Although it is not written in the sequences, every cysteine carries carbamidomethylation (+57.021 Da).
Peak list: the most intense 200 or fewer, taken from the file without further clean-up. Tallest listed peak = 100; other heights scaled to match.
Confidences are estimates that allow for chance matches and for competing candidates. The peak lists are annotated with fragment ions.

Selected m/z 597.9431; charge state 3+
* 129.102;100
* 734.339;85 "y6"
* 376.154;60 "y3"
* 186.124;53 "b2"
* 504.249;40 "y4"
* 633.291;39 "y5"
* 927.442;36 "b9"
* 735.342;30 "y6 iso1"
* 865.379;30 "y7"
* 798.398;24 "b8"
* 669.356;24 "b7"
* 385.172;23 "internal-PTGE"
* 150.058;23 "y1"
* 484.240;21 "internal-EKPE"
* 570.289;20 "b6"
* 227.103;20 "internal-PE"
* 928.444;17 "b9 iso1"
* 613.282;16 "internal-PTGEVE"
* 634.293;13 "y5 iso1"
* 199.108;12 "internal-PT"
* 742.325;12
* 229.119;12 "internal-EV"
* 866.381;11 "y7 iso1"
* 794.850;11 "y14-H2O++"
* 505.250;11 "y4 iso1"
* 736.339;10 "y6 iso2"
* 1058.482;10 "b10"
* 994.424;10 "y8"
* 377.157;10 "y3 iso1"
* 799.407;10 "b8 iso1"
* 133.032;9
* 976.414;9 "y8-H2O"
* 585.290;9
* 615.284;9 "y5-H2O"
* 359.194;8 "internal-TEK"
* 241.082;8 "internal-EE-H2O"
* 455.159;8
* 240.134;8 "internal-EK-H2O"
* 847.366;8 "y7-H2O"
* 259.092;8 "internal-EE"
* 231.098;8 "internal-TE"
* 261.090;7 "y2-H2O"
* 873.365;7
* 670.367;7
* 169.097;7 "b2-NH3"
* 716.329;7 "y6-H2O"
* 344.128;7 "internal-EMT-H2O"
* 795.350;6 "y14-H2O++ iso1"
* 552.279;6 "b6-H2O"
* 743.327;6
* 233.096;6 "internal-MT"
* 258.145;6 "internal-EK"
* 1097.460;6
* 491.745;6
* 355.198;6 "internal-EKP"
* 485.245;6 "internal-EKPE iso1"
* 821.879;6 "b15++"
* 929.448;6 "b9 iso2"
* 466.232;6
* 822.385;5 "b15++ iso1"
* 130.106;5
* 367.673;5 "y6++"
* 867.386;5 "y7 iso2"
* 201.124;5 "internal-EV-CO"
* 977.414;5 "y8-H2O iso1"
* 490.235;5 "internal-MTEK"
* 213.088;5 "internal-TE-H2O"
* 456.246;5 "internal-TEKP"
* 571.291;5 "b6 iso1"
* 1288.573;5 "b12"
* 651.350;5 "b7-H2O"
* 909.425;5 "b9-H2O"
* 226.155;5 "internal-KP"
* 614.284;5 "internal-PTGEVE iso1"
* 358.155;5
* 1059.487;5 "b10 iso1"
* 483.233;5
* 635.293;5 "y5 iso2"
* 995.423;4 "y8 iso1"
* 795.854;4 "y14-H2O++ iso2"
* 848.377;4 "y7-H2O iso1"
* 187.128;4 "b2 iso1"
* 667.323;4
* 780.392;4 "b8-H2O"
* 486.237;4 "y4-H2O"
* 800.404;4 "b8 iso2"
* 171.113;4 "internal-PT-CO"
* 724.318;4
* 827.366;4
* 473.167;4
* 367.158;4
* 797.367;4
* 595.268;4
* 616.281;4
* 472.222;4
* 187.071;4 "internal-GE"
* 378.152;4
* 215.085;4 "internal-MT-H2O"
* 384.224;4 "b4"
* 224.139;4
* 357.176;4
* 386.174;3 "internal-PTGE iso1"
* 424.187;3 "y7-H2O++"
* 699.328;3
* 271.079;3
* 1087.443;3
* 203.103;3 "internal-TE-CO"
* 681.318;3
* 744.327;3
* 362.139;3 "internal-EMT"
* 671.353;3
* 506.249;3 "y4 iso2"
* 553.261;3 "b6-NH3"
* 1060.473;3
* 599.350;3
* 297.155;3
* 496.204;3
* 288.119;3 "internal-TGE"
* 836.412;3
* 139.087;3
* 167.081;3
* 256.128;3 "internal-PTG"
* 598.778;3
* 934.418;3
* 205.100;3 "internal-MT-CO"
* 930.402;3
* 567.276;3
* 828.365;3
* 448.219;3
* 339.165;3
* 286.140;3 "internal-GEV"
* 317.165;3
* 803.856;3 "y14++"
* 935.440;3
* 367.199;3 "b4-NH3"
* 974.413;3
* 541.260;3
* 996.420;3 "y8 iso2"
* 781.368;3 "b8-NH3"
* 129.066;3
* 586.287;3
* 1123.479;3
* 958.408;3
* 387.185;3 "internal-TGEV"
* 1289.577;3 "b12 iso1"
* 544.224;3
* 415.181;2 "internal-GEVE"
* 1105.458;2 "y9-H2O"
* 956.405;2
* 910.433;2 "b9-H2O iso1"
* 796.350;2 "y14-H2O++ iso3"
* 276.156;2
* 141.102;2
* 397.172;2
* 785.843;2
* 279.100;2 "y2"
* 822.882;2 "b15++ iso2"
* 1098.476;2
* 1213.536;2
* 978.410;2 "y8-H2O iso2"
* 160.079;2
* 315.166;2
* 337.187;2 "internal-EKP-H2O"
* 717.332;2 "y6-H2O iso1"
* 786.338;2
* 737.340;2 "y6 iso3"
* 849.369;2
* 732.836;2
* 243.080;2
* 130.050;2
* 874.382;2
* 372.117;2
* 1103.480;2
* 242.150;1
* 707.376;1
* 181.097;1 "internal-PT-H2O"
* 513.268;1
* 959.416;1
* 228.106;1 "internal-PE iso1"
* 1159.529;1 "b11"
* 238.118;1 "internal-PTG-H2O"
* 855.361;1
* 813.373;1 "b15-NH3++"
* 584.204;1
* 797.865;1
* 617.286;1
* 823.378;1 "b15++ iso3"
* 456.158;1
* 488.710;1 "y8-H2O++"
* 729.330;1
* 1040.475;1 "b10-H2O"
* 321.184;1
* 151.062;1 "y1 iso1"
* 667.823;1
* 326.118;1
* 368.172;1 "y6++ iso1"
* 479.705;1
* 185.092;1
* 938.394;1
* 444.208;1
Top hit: GKPTGEVEEMTEKPEM (firm)
Error: +0.5 ppm
Protein match: Cilia- and flagella-associated protein 36 (CFAP36, Q96G28)
Order not fixed by the main ion series: G1-K2, P3-T4, G5-E6

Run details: The sample is from Homo sapiens. The experiment used HCD for fragmentation.